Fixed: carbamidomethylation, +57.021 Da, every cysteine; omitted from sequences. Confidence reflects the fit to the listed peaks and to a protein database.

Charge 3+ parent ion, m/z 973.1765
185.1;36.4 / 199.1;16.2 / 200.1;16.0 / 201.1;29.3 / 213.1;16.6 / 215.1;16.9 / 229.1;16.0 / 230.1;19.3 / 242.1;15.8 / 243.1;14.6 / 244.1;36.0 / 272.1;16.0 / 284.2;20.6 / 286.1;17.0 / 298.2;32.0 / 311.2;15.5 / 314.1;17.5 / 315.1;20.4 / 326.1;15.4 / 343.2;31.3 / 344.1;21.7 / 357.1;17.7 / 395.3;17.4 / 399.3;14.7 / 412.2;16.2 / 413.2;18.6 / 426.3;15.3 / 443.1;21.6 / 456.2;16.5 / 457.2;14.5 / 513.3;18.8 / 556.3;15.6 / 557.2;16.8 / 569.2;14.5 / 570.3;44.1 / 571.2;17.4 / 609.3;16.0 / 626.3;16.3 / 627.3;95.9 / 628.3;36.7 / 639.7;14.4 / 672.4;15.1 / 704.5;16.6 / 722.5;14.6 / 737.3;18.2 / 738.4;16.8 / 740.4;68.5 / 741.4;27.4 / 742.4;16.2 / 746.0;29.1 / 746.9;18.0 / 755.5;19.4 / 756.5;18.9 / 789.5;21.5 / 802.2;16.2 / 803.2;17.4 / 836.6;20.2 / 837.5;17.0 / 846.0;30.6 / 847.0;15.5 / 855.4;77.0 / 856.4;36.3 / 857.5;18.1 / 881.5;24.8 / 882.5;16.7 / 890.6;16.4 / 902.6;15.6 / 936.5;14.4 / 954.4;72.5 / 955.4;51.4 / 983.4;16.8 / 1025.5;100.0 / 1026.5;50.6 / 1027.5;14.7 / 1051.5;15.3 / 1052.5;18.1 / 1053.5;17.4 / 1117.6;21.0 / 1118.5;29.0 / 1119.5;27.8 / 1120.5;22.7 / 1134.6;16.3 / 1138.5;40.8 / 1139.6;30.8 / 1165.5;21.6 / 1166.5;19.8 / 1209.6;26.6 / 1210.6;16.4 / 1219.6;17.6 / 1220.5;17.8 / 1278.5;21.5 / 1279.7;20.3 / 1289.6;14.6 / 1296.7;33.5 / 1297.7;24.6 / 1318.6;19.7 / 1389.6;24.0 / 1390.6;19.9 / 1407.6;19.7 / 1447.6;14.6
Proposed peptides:
  ENISQDIDHILETLSALAVDLGGTNLR[Label:13C(6)15N(4)], 0.99
Modifications: a heavy SILAC label on R27; Elemental formula: C118[13C]6H207N31[15N]4O45; Monoisotopic mass: 2916.5068 Da; Protein match: Bifunctional UDP-N-acetylglucosamine 2-epimerase/N-acetylmannosamine kinase (GNE, Q9Y223); Location: 394-420; Taxon: Homo sapiens; Precursor neutral mass: 2916.508 Da; Residues the ladder does not order: E1-N2, S4-H9, T13-L14
Peaks accounted for: 185.1 y1 | 244.1 b2 | 298.2 y2 | 314.1 y6^2+ | 357.1 b3 | 412.2 y3 | 513.3 y4 | 570.3 y5 | 571.2 y5 M+1 | 609.3 y6-H2O | 627.3 y6 | 628.3 y6 M+1 | 704.5 b12^2+ | 740.4 y7 | 741.4 y7 M+1 | 746.0 b13-H2O^2+ | 846.0 b15-H2O^2+ | 855.4 y8 | 856.4 y8 M+1 | 881.5 b16-H2O^2+ | 890.6 b16^2+ | 936.5 y9-H2O | 954.4 y9 | 955.4 y9 M+1 | 1025.5 y10 | 1026.5 y10 M+1 | 1052.5 b9 | 1138.5 y11 | 1139.6 y11 M+1 | 1165.5 b10 | 1166.5 b10 M+1 | 1209.6 y12 | 1210.6 y12 M+1 | 1278.5 b11 | 1279.7 b11 M+1 | 1296.7 y13 | 1297.7 y13 M+1 | 1389.6 b12-H2O | 1407.6 b12

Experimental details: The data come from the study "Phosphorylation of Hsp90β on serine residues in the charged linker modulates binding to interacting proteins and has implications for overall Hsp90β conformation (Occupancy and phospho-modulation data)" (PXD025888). Sample organism: Homo sapiens. The instrument in this experiment was Orbitrap Fusion. The fragment scans are low resolution (about ±0.5 m/z).